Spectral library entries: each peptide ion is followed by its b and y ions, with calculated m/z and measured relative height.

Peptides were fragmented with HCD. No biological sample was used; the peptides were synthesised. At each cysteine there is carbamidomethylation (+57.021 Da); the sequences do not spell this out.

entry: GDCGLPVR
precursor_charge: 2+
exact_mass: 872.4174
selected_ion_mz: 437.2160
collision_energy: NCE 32
moz: [173.056,175.119,242.666,274.187,333.086,351.192,371.240,390.108,484.324,503.192,541.346,701.376]
rel_int: [120,200,10,30,70,80,1000,30,180,20,750,300]
label: ["b2","y1","y4^2","y2","b3","y6^2","y3","b4","y4","b5","y5","y6"]

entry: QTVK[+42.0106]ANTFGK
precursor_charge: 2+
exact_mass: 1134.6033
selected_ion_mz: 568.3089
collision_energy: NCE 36
moz: [147.113,204.134,230.114,329.182,351.203,404.222,452.250,453.756,566.293,637.330,807.436,906.504,989.505,1007.552]
rel_int: [500,650,120,120,450,120,290,40,350,1000,580,240,20,50]
label: ["y1","y2","b2","b3","y3","y7^2","y4","y8^2","y5","y6","y7","y8","b9","y9"]

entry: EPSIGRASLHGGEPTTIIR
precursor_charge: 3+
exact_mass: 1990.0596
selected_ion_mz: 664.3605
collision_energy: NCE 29
moz: [175.119,350.721,502.335,524.780,540.793,553.291,581.802,646.323,700.435,782.931,829.478,839.473,882.989,886.499,911.495,931.516,943.521,1080.580]
rel_int: [269,192,38,192,577,115,154,269,1000,423,77,115,269,269,231,77,961,38]
label: ["y1","y6^2","y4","b10^2","y10^2","b11^2","b12^2","b13^2","y6","y15^2","y7","y16^2","y17^2","y8","b9","y18^2","y9","y10"]

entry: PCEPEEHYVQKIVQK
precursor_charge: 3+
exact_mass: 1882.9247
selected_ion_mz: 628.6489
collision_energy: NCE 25
moz: [147.113,258.091,387.133,440.169,521.700,571.235,571.838,635.264,636.359,699.311,749.407,813.928,842.546,869.417,893.943]
rel_int: [500,500,333,500,333,167,167,167,333,167,1000,667,167,167,833]
label: ["y1","b2","b3","b7^2","b8^2","b9^2","y9^2","b10^2","y10^2","b11^2","y12^2","y13^2","y7","b14^2","y14^2"]

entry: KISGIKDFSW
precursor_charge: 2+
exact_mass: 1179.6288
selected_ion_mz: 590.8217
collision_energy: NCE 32
moz: [205.097,242.186,292.129,329.218,386.240,445.261,488.777,499.324,627.419,682.320,742.446,795.404,852.425,889.514,939.457,976.546,1052.541]
rel_int: [539,256,513,51,103,51,77,205,103,410,103,77,154,180,1000,256,256]
label: ["y1","b2","y2","b3","b4","b8^2","b9^2","b5","b6","y5","b7","y6","y7","b8","y8","b9","y9"]

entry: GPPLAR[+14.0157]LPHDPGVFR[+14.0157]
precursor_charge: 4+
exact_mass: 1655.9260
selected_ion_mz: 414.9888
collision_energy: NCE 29
moz: [155.081,189.135,295.176,336.203,352.690,435.271,469.746,492.293,501.625,534.801,589.346,646.865,703.407,704.373]
rel_int: [160,70,220,70,20,50,20,180,310,30,1000,100,110,270]
label: ["b2","y1","y5^2","y2","y6^2","y3","y8^2","y4","y13^3","b10^2","y5","y11^2","y12^2","y6"]

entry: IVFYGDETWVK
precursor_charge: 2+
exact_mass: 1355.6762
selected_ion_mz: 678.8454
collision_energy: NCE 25
moz: [147.113,213.160,246.181,360.228,432.261,499.235,523.292,533.308,572.769,622.303,662.351,777.378,834.399,997.463,1144.531,1243.599]
rel_int: [40,660,30,190,30,20,20,40,230,20,50,50,550,440,1000,70]
label: ["y1","b2","y2","b3","y3","y8^2","b4","y4","y9^2","y10^2","y5","y6","y7","y8","y9","y10"]

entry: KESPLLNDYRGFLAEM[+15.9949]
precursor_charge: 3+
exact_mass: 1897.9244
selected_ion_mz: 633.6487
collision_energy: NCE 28
moz: [166.053,258.145,295.096,345.177,366.133,479.217,555.314,608.820,637.330,668.398,710.865,767.407,802.925,839.408,867.446,897.468]
rel_int: [1000,30,180,60,110,30,70,30,30,50,150,350,520,10,620,70]
label: ["y1","b2","y2","b3","y3","y4","b5","b10^2","b11^2","b6","b12^2","b13^2","b14^2","y7","b15^2","b8"]

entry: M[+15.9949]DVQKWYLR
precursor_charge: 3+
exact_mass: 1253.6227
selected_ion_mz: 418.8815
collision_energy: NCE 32
moz: [175.119,263.070,288.203,319.176,362.138,383.224,447.253,451.266,496.787,554.301,637.346,765.441,893.499]
rel_int: [340,70,350,10,80,70,20,1000,30,50,790,160,50]
label: ["y1","b2","y2","y4^2","b3","y5^2","y6^2","y3","y7^2","y8^2","y4","y5","y6"]

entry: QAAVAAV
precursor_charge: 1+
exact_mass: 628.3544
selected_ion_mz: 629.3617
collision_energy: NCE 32
moz: [118.086,189.123,200.103,260.160,271.140,359.229,370.208,430.266,441.246,512.283]
rel_int: [20,100,600,80,1000,40,450,20,240,130]
label: ["y1","y2","b2","y3","b3","y4","b4","y5","b5","b6"]

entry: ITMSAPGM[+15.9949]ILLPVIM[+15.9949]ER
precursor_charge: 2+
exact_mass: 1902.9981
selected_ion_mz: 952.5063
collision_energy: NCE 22
moz: [175.119,215.139,304.162,433.212,451.197,504.249,564.281,700.886,736.404,760.402,779.920,805.358,845.440,873.486,895.964,918.442,986.570,1031.526,1099.654,1144.610,1246.690,1303.711,1340.732,1400.764,1453.816,1471.801,1558.833]
rel_int: [20,20,20,30,60,180,60,1000,210,730,80,50,110,220,40,80,180,90,110,190,20,40,20,830,20,30,20]
label: ["y1","b2","y2","b4","y3","b5","y4","y12^2","y13^2","y6","y14^2","b8","y15^2","y7","y16^2","b9","y8","b10","y9","b11","y10","y11","b13","y12","b14","y13","y14"]

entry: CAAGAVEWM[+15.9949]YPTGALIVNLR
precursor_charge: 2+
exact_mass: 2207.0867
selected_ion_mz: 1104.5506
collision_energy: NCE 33
moz: [175.119,232.075,288.203,303.112,360.134,402.246,431.171,501.314,530.239,608.856,614.398,659.282,727.482,798.520,845.361,855.541,956.589,992.396,1053.641,1155.460,1216.705,1363.740,1549.820,1678.862,1777.931]
rel_int: [70,110,40,140,120,160,240,170,100,20,110,80,80,40,40,100,70,40,1000,30,420,140,100,80,20]
label: ["y1","b2","y2","b3","b4","y3","b5","y4","b6","y11^2","y5","b7","y6","y7","b8","y8","y9","b9","y10","b10","y11","y12","y13","y14","y15"]

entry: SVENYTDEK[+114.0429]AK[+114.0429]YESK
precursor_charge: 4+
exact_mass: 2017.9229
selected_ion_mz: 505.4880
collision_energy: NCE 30
moz: [147.113,187.108,234.145,316.150,363.187,384.698,420.217,430.193,526.251,541.285,593.257,605.807,663.320,713.844,768.389,795.376,839.426]
rel_int: [350,820,810,130,220,90,200,300,770,540,270,140,1000,720,360,300,720]
label: ["y1","b2","y2","b3","y3","y5^2","y6^2","b4","y4","y7^2","b5","y8^2","y9^2","y10^2","y5","y11^2","y6"]

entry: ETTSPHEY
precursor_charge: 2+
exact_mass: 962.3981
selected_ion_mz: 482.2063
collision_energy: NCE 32
moz: [182.081,231.098,273.121,311.124,316.637,367.161,448.183,545.235,632.267,653.289,733.315,834.363]
rel_int: [110,60,30,20,40,30,720,1000,240,20,250,30]
label: ["y1","b2","y4^2","y2","y5^2","y6^2","y3","y4","y5","b6","y6","y7"]